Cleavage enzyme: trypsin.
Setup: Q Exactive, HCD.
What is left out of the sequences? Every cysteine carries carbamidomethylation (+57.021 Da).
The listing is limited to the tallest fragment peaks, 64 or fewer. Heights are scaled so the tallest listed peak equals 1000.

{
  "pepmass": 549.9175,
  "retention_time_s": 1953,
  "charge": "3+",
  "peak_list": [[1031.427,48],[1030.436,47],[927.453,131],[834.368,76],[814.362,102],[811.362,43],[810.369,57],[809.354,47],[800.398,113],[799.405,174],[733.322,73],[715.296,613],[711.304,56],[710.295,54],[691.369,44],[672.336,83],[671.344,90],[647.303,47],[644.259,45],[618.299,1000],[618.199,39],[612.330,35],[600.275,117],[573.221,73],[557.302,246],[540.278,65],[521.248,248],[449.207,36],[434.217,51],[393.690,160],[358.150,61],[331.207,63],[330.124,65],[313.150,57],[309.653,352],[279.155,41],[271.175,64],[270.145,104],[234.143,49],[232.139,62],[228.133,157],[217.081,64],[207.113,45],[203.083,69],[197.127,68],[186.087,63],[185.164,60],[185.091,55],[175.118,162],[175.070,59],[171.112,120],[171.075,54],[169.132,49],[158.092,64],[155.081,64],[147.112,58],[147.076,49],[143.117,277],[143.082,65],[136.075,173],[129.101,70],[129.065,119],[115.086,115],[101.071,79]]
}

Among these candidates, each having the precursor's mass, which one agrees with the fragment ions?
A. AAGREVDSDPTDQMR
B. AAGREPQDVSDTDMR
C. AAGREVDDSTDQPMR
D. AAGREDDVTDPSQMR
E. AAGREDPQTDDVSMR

Pick D, AAGREDDVTDPSQMR. Ion matches (b and y): 4 for A, 2 for B, 4 for C, 13 for D and 3 for E.

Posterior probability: 99%
Annotation:
101.07  imm Q
115.09  a2
129.07  int. AG
143.08  b2
158.09  y1-NH3
175.12  y1
185.09  int. PS
217.08  int. TD
309.65  y5++
313.15  int. PSQ
358.15  b7++
434.22  y3
449.21  b9-H2O++
521.25  y4
600.28  b6
618.30  y5
715.30  b7
733.32  y6
814.36  b8
834.37  y7
1030.44  b10
1031.43  y9-NH3